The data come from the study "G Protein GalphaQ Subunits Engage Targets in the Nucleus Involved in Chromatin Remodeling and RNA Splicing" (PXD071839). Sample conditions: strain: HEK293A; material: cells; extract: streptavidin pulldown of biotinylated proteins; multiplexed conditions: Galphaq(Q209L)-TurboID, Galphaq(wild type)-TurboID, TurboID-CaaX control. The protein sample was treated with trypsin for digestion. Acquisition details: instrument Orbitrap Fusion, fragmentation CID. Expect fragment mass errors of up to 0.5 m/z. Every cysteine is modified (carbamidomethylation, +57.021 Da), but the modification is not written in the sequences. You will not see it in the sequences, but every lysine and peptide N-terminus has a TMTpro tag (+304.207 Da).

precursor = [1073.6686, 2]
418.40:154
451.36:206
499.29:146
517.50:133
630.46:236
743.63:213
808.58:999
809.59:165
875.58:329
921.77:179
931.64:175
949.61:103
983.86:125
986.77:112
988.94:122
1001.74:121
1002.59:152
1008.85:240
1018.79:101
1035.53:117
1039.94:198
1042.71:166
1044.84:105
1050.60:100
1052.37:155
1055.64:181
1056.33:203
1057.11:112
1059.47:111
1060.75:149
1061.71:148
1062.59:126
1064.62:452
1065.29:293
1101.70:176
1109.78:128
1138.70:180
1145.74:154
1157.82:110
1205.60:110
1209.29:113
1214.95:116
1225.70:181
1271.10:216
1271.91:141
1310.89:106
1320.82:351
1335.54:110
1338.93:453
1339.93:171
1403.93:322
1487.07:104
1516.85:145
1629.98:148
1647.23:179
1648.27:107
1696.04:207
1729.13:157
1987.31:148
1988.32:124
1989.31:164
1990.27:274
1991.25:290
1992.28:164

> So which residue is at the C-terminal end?
Lysine [K].

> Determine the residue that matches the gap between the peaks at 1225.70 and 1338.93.
Spacing 113.23 -> leucine or isoleucine (L/I), residue mass 113.08.

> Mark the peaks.
| m/z | ion |
|---|---|
| 418.40 | b(1) |
| 451.36 | y(1) |
| 517.50 | b(2) |
| 630.46 | b(3) |
| 743.63 | b(4) |
| 808.58 | y(4) |
| 809.59 | y(4) 13C |
| 921.77 | y(5) |
| 1001.74 | b(7) |
| 1064.62 | parent-H2O++ |
| 1138.70 | b(8) |
| 1145.74 | y(7) |
| 1225.70 | b(9) |
| 1310.89 | a(10) |
| 1320.82 | b(10)-H2O |
| 1338.93 | b(10) |
| 1339.93 | b(10) 13C |
| 1403.93 | y(10) |
| 1516.85 | y(11) |
| 1629.98 | y(12) |
| 1696.04 | b(13) |
| 1729.13 | y(13) |

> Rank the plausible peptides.
LVLIGSNHSLPFLK
Conf.: 99%